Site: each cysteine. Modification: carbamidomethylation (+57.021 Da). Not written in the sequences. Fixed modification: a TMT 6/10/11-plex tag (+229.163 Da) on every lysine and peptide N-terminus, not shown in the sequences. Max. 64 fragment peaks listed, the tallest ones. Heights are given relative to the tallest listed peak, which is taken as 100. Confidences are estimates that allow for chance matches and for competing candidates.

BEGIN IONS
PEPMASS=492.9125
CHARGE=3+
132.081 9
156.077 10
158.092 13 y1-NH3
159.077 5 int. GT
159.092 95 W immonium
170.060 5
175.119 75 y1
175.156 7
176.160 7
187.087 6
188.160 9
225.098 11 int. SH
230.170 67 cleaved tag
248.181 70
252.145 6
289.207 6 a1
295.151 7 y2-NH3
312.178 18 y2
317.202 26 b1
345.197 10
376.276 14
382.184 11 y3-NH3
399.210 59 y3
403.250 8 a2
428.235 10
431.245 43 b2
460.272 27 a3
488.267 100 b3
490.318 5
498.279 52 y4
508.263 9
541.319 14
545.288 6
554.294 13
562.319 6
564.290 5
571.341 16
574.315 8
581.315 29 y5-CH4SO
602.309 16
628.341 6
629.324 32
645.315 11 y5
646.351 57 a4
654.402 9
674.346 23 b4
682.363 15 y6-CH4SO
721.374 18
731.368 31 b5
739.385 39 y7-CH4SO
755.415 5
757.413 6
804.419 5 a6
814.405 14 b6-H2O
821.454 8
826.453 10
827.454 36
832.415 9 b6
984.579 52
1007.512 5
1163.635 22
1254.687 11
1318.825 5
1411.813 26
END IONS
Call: SNGWGTM(ox)VSHR
Confidence: 0.99
PTMs: oxidation on M7 | Mass error: +1.0 ppm | Share of listed intensity explained: 63% | Bonds covered: 10 of 10 | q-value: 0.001 | Observed mass: 1475.716 Da

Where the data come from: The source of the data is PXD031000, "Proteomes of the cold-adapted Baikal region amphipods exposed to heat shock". The sample: organism: Eulimnogammarus verrucosus; material: whole body; mixed conditions: heat shock (24.6 °C, 24 h), control 6 °C before and after exposition, pooled reference. Enzyme used for proteolysis: trypsin. Analysis was carried out on Q Exactive. Fragment m/z values are singly charged equivalents where a charge could be assigned, and as recorded otherwise.